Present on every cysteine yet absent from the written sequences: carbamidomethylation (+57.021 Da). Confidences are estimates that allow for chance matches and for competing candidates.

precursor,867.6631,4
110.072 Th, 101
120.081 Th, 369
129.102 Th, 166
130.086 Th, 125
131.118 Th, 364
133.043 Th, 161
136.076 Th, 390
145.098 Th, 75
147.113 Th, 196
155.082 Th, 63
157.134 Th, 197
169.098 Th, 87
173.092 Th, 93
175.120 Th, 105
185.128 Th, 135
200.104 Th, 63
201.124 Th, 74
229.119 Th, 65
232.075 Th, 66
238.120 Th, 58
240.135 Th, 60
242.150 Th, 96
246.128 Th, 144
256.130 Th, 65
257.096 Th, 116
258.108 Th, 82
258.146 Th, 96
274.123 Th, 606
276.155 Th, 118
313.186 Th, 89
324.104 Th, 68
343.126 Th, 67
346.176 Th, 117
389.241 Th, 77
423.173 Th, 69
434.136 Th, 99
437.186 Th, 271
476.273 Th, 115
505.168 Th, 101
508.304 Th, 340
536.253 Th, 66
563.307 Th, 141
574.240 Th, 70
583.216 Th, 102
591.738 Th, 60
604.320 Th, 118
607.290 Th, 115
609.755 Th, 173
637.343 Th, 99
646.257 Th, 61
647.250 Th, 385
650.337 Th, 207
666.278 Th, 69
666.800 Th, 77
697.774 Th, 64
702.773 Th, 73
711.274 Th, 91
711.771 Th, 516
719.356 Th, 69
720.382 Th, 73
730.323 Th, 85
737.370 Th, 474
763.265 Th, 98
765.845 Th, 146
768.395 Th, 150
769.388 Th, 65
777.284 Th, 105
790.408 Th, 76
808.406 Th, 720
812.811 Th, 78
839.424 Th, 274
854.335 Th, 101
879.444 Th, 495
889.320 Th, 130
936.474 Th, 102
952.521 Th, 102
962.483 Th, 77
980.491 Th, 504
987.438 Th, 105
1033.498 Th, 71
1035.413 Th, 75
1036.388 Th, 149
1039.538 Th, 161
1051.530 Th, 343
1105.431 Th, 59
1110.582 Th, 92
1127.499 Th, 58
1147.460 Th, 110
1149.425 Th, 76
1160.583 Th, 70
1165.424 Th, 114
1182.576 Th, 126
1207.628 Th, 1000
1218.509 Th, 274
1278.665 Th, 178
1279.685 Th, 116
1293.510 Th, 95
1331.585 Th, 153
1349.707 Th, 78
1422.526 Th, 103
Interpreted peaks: {"y1": 175.120, "y4": 508.304, "y5": 637.343, "y6": 768.395, "y7": 839.424, "y8": 952.521, "y9": 1039.538, "y10": 1110.582, "y11": 1207.628, "y11 2+": 604.320, "y12": 1278.665, "y13": 1349.707, "b2": 229.119, "b8": 987.438, "b9": 1147.460, "b9 2+": 574.240, "b10": 1218.509, "b10 2+": 609.755, "b11": 1331.585, "b12 2+": 730.323, "b13 2+": 765.845, "a2": 201.124, "PAS-H2O internal": 238.120, "AAP internal": 240.135, "PAS internal": 256.130, "ALQ internal": 313.186, "DSCA internal": 434.136, "H immonium": 110.072, "F immonium": 120.081, "C(cam) immonium": 133.043}
Likeliest peptide: LDNLHSCFCALQALIDSCAAPASLAMEPHVR
Match confidence: 0.99
Monoisotopic mass: 3466.6254 Da
Organism: Oryctolagus cuniculus

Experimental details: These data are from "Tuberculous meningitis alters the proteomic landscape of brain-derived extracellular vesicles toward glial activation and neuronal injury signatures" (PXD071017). The specimen is from Oryctolagus cuniculus. Protease used: trypsin. Analysis was carried out on Orbitrap Exploris 240.